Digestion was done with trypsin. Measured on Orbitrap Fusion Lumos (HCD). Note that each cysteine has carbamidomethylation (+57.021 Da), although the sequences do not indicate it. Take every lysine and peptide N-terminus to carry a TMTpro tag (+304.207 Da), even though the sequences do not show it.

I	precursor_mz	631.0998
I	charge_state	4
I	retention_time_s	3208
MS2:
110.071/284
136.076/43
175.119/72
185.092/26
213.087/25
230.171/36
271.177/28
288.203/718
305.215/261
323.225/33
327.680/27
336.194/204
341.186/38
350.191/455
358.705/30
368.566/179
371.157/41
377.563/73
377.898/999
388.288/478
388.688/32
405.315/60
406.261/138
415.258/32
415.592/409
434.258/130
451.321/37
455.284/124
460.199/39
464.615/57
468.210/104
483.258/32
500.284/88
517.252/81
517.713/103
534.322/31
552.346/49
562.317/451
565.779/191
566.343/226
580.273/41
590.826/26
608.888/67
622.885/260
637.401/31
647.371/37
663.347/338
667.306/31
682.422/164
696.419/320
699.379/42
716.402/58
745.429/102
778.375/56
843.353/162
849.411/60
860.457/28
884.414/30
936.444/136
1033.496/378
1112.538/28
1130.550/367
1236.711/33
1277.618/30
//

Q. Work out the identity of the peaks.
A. immonium H 110.071, immonium Y 136.076, y1 175.119, int PS 185.092, int PD 213.087, y2-17 271.177, y2 288.203, cleaved tag 305.215, b3-18(2+) 341.186, b3(2+) 350.191, int PSAD 371.157, b4(3+) 377.898, a1 406.261, b5(3+) 415.592, b1 434.258, b6(3+) 464.615, int PPSAD 468.210, y4-17 483.258, y4 500.284, y9(2+) 517.252, a2 534.322, b2 562.317, y10(2+) 565.779, b4(2+) 566.343, b5(2+) 622.885, y5 663.347, b6(2+) 696.419, b3 699.379, y6 778.375, y7 849.411, y8 936.444, y9 1033.496, y10-18 1112.538, y10 1130.550, y11 1277.618

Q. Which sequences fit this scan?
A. EQHKLFPPSADYPDLR
ID confidence: high
Also possible: none in contention